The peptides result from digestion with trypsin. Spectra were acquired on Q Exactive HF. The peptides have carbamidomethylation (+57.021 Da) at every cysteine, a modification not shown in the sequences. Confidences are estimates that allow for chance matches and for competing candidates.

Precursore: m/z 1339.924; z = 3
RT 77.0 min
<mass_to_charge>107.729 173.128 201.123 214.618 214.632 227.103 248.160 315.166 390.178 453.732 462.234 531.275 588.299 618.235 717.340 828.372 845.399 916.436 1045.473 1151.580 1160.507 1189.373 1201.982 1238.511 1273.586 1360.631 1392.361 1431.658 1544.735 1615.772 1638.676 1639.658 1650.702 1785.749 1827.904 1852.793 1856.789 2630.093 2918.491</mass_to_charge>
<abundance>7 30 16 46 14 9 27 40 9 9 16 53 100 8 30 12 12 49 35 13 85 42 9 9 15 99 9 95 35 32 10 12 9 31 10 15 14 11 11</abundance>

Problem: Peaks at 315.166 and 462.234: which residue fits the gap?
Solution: The two peaks differ by 147.068; this matches phenylalanine (F), residue mass 147.068.

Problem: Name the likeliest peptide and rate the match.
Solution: SLNFQEDDDTSRETFASDTNEALASLDEAQEGPGETK
Chance of being right: 99%
Could also be: n/a

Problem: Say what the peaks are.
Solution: 248.160 y2 | 531.275 y5 | 588.299 y6 | 717.340 y7 | 845.399 y8 | 916.436 y9 | 1045.473 y10 | 1160.507 y11 | 1273.586 y12 | 1360.631 y13 | 1431.658 y14 | 1544.735 y15 | 1615.772 y16 | 201.123 b2 | 315.166 b3 | 462.234 b4 | 1638.676 b14 | 1785.749 b15 | 1856.789 b16 | 1201.982 b21^2+ | 828.372 y8-NH3 | 173.128 a2 | 390.178 internal NFQ